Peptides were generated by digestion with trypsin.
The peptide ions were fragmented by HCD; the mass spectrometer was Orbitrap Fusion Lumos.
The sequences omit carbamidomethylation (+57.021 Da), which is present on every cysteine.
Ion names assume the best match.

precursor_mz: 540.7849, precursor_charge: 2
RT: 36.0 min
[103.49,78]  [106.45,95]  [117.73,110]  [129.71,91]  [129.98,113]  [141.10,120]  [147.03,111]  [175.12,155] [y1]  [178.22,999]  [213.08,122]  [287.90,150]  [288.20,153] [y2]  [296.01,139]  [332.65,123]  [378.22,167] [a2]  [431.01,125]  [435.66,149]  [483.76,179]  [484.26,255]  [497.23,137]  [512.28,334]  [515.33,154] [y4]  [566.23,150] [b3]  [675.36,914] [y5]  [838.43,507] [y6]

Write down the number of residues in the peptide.
Its length is 7 residues.

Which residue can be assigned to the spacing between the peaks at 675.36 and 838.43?
The step is 163.07; tyrosine (Y) has residue mass 163.06 and matches it.

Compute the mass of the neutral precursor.
Neutral mass: 1079.555 Da; formula: (m/z − 1.00728) × 2.

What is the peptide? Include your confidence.
K[GG]YCQVIR 0.99

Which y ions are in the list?
y1, y2, y4, y5 and y6.